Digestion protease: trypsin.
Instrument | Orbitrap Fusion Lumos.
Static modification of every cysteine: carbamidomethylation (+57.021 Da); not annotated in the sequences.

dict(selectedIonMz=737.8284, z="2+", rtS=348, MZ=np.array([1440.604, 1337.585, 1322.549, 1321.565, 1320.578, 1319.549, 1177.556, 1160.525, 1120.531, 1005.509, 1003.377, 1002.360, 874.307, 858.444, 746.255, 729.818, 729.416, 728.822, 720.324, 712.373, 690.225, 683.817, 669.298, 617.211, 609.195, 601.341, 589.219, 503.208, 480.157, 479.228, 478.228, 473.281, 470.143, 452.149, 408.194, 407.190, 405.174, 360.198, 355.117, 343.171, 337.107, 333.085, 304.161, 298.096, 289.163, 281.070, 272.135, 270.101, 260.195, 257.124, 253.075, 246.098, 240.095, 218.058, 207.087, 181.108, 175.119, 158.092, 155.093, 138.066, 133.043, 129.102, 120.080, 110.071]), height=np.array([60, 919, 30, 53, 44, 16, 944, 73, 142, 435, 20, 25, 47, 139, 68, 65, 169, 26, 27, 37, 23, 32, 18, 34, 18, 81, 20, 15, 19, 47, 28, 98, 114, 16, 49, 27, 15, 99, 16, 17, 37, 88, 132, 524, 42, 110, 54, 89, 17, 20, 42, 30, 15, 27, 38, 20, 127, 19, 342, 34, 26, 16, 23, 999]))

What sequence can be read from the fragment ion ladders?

Neutral mass 1473.642 Da (precursor m/z 737.8284, 2+).

y series, reading in from the C-terminus, initial value water plus a proton (19.018):
y1 175.119: +156.101 = R
y2 289.163: +114.044 = N
y3 360.198: +71.035 = A
y4 473.281: +113.083 = L/I
y5 601.341: +128.060 = Q
y7 858.444: +257.103 = perhaps A + W, or C(+57.02) + P, or E + Q (order unknown)
y8 1005.509: +147.065 = F
y9 1120.531: +115.022 = D
y10 1177.556: +57.025 = G
y11 1337.585: +160.029 = C(+57.02)
Remaining mass between the last y ion and MH+: 137.06 = H

b fragments, read from the N-terminus, starting with one proton (1.007):
b2 298.096: +297.089 = perhaps C(+57.02) + H (order unknown)
b3 355.117: +57.021 = G
b4 470.143: +115.026 = D
b5 617.211: +147.068 = F
b6 746.255: +129.044 = E
b7 874.307: +128.052 = Q

Assigned peptide HCGDFEQQLANR, theoretical mass 1473.642 Da. Caveat: nothing in these steps tells L from I.

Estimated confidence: high
Assigned peaks: 110.071 = Imm-H, 1177.556 = y10, 1337.585 = y11, 298.096 = b2, 1005.509 = y8, 1120.531 = y9, 858.444 = y7, 175.119 = y1, 470.143 = b4, 360.198 = y3, 473.281 = y4, 270.101 = a2, 333.085 = int CGD, 601.341 = y5, 1160.525 = y10-NH3, 746.255 = b6, 272.135 = y2-NH3, 874.307 = b7, 289.163 = y2, 712.373 = y6-NH3, 337.107 = b3-H2O, 617.211 = b5, 218.058 = int CG, 133.043 = Imm-C(cam), 728.822 = parent-H2O++, 120.080 = Imm-F, 589.219 = a5, 257.124 = int QQ, 480.157 = int CGDF, 158.092 = y1-NH3, 669.298 = y11++, 343.171 = y3-NH3, 355.117 = b3, 405.174 = int FEQ